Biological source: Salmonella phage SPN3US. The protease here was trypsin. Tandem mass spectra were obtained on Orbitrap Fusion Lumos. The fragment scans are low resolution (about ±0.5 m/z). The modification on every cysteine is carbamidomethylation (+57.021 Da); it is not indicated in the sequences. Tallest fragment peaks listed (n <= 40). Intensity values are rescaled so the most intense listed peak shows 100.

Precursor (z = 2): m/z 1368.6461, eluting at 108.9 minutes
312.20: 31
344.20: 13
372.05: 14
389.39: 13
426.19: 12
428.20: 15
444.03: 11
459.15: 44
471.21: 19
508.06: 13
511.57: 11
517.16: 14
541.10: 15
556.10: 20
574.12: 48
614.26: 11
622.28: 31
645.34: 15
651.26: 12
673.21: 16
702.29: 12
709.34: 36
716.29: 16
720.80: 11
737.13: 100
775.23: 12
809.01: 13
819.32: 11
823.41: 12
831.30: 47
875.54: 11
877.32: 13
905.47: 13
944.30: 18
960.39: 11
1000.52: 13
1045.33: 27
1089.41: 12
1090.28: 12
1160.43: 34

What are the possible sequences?
DPVM(ox)DYPAMAQDLLDTLDAQQIEK (almost certain)

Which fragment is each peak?
312.20 = b3; 372.05 = y3-NH3; 459.15 = b4; 517.16 = y4; 556.10 = b5-H2O; 574.12 = b5; 645.34 = y5; 716.29 = y6; 737.13 = b6; 831.30 = y7; 877.32 = a8; 905.47 = b8; 944.30 = y8; 1000.52 = y18++; 1045.33 = y9; 1089.41 = b10-H2O; 1160.43 = y10